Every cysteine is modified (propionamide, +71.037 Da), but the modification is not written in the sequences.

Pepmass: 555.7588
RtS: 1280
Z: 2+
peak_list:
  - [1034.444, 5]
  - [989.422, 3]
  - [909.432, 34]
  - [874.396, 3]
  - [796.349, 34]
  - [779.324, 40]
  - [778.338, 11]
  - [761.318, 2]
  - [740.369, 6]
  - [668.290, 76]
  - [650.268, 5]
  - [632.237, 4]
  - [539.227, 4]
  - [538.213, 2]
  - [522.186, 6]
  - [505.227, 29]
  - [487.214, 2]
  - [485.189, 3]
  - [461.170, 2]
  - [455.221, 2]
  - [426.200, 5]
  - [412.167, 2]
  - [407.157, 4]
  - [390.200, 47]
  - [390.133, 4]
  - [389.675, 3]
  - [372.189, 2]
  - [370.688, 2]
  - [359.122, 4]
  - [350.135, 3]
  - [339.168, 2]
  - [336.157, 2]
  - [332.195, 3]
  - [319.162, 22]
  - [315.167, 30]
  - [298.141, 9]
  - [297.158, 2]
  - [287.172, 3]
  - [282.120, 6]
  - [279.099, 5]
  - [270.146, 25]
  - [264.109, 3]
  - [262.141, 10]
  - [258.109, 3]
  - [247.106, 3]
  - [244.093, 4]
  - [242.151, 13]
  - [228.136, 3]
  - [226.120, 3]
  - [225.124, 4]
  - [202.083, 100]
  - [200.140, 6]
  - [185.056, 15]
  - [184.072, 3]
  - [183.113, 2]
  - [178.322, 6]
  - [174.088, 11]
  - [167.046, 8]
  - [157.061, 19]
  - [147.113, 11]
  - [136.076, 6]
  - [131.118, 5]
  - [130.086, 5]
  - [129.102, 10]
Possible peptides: {"SNLQYDAGDK": "99%"}
Theoretical neutral mass: 1109.4989 Da
Error: +3.7 ppm
Backbone bonds with an ion: 8 of 9
Observed mass: 1109.503 Da
Stretches of unproven order: S1-N2
Interpreted peaks: y1-H2O at 129.10; y1-NH3 at 130.09; imm(Y) at 136.08; y1 at 147.11; a2 at 174.09; b2-H2O at 184.07; b2-NH3 at 185.06; int(NL-CO) at 200.14; b2 at 202.08; int(NL) at 228.14; int(LQ) at 242.15; int(DAG) at 244.09; y2 at 262.14; int(YD) at 279.10; a3 at 287.17; b3-H2O at 297.16; b3-NH3 at 298.14; b3 at 315.17; y3 at 319.16; int(YDA) at 350.14; int(DAGD) at 359.12; y4-H2O at 372.19; y7-H2O++ at 389.68; y4 at 390.20; int(QYD) at 407.16; b4-NH3 at 426.20; y8++ at 455.22; y5-H2O at 487.21; y5 at 505.23; y6 at 668.29; y7-H2O at 778.34; y7-NH3 at 779.32; y7 at 796.35; y8 at 909.43

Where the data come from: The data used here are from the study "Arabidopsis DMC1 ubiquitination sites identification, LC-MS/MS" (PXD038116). Sample details: organism: Arabidopsis thaliana; material: recombinant DMC1 protein purified from Escherichia coli; treatment: in vitro ubiquitination assay. Digestion was done with trypsin. Instrument of acquisition: Orbitrap Fusion Lumos.